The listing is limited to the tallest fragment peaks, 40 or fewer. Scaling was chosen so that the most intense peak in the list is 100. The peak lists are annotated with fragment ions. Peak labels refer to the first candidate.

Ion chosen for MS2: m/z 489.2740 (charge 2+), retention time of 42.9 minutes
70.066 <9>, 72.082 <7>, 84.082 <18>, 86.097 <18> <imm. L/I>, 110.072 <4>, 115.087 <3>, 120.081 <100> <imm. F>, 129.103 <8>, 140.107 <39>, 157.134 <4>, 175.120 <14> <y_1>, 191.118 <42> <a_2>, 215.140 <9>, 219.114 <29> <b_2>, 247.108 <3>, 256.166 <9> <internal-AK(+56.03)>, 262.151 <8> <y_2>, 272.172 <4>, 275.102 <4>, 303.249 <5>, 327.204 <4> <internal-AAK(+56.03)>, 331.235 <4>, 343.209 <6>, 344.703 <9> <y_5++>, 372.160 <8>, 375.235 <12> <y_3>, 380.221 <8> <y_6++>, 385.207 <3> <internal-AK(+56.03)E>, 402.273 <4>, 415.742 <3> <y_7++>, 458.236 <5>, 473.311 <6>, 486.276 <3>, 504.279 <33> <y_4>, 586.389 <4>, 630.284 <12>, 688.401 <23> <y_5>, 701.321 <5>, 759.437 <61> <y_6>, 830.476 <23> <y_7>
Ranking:
* FAAK(+56.03)ELSR (prob. 90%)
Theoretical neutral mass: 976.5342 Da; Error: -0.7 ppm; Matched intensity: 70%; Organism: Homo sapiens; Observed mass: 976.533 Da

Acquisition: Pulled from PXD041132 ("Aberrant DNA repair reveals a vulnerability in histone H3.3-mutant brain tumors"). The sample material stems from Homo sapiens. Sample conditions: strain: U2OS; material: cells (histone gel bands from total extract). The protein sample was treated with trypsin for digestion. The measurements used Q Exactive HF as the mass spectrometer and HCD for fragmentation.